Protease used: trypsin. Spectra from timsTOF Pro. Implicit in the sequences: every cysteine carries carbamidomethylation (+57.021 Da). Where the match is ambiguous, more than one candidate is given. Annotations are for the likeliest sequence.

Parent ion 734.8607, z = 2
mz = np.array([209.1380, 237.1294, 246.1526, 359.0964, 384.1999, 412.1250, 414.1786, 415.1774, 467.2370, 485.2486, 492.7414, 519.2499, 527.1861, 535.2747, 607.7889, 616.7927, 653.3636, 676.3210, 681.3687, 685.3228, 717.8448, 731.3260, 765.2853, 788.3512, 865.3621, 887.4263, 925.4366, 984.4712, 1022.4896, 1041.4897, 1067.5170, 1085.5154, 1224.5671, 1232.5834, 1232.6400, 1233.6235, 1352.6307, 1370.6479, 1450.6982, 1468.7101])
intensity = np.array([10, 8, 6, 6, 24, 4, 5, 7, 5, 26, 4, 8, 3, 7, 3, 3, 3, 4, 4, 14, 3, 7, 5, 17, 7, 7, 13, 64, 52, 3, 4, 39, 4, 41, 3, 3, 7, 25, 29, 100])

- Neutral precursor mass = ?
  It is 1467.707 Da, since (m/z − 1.00728) × 2 gives that value.

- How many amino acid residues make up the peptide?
  Number of residues: 14.

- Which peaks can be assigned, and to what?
  y2 (246.15); y5 (519.25); y7 (731.33); y8 (788.35); y9 (887.43); y10 (984.47); y10^2+ (492.74); y11 (1085.52); y12 (1232.58); y12^2+ (616.79); y13^2+ (685.32); b2 (237.13); b3 (384.20); b4 (485.25); b6 (681.37); y11-18 (1067.52); y12-18^2+ (607.79); y13-17 (1352.63); y13-18^2+ (676.32); b4-18 (467.24); a2 (209.14); precursor (1468.71)

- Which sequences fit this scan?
  1. VHFTPVGPDGTDAR	0.99

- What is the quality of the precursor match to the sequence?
  A theoretical m/z of 734.8626 puts the error at -2.6 ppm.

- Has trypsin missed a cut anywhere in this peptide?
  There are none.